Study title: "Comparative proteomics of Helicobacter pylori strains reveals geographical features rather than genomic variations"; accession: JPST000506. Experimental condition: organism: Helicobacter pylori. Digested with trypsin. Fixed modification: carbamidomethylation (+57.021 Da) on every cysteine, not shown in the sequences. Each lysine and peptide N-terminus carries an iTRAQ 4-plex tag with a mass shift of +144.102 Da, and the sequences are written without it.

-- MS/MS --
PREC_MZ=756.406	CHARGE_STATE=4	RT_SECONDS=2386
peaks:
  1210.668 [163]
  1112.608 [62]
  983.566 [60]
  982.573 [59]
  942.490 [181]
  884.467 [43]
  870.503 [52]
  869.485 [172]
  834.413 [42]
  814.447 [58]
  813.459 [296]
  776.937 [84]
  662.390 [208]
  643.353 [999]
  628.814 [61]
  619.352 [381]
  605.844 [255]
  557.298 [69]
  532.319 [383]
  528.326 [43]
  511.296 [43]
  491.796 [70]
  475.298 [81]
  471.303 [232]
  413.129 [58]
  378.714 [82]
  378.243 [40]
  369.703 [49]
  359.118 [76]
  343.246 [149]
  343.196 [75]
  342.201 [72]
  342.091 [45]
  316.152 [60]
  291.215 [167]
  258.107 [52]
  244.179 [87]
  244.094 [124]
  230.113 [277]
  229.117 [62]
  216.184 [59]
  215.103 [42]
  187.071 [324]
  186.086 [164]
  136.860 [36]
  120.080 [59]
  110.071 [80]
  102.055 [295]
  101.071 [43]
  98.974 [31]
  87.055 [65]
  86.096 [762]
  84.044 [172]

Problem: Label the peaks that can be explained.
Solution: 291.22 [y1], 378.24 [y2], 475.30 [y3], 532.32 [y4], 619.35 [y5], 378.71 [y6++], 869.49 [y7], 982.57 [y8], 491.80 [y8++], 1210.67 [y10], 605.84 [y10++], 662.39 [y11++], 776.94 [y13++], 244.18 [b1], 343.25 [b2], 471.30 [b3], 528.33 [b4], 643.35 [b5], 813.46 [b7], 942.49 [b8], 369.70 [y6-H2O++], 511.30 [b4-NH3], 216.18 [a1], 186.09 [internal QG], 187.07 [internal GE], 215.10 [internal DV], 229.12 [internal DI], 230.11 [internal TQ], 244.09 [internal NE], 258.11 [internal GEA], 316.15 [internal DVT], 342.20 [internal IVE], 343.20 [internal TQI], 359.12 [internal NED], 84.04 [imm E-H2O], 86.10 [imm L/I], 87.06 [imm N], 101.07 [imm Q], 102.06 [imm E], 110.07 [imm H]

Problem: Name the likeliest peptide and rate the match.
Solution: VVQGDIGEANEDVTQIVEILHSGPSK
ID confidence: 99%
Competing matches: -